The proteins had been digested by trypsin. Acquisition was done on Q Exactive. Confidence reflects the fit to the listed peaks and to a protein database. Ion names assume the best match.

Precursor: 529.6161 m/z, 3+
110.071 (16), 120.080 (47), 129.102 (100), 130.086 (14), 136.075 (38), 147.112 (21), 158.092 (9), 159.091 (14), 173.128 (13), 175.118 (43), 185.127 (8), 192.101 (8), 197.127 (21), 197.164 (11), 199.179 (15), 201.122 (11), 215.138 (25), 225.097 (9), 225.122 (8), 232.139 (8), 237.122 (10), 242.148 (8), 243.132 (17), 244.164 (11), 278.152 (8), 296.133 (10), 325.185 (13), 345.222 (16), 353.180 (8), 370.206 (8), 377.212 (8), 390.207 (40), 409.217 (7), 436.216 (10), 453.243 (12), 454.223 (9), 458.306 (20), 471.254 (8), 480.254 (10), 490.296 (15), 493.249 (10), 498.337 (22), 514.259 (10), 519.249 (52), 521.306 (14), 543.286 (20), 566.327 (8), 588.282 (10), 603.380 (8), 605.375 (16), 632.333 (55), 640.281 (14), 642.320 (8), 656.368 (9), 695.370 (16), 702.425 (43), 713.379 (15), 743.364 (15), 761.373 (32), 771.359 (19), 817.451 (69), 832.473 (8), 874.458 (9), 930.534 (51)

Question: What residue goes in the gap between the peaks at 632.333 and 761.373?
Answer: Gap of 129.040 observed, consistent with residue mass 129.043 for glutamate (E).

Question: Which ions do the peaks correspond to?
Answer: y1 at 175.118, y3 at 390.207, y4 at 519.249, y5 at 632.333, y6 at 761.373, y7 at 874.458, b2 at 242.148, b3 at 370.206, b4 at 471.254, b6 at 713.379, y1-NH3 at 158.092, y6-H2O at 743.364, y8-H2O^2 at 493.249, b2-NH3 at 225.122, b3-NH3 at 353.180, b4-H2O at 453.243, b4-NH3 at 454.223, b5-H2O at 566.327, b6-H2O at 695.370

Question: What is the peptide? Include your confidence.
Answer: QIQTLEIELESQR
Confidence: confident, 99%
Close rivals: none in contention

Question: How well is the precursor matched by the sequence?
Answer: Using the theoretical m/z of 529.6177, one obtains an error of -2.9 ppm.

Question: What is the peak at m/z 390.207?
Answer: At m/z 390.207 the ion is y3, which denotes the last 3 residues (SQR), charge 1+.

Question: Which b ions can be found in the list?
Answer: b2, b3, b4 and b6.